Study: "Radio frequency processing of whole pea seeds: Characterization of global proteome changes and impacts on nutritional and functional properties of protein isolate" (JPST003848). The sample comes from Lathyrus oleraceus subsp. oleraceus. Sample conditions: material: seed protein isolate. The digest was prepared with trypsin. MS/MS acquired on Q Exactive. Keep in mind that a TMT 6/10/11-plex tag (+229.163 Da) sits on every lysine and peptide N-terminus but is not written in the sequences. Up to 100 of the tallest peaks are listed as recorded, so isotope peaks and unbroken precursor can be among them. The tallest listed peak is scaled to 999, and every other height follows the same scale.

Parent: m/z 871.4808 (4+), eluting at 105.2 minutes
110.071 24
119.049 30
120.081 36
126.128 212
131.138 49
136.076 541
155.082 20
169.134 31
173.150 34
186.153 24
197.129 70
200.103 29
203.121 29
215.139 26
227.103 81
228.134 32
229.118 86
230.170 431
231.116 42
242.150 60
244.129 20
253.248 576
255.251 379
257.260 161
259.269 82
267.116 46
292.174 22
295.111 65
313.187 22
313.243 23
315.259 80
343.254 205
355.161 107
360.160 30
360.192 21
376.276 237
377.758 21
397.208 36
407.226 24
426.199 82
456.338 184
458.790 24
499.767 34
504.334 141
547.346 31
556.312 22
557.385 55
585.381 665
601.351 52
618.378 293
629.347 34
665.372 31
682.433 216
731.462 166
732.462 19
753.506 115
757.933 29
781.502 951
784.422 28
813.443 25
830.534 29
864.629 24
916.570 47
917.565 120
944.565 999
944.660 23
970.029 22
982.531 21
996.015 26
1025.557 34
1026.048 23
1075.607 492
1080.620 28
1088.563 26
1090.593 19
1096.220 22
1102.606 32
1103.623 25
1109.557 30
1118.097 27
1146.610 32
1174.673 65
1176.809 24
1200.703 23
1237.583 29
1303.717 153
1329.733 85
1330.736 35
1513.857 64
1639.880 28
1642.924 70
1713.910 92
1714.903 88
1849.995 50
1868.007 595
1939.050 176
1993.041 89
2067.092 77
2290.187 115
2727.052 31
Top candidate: not identified
Precursor neutral mass: 3481.894 Da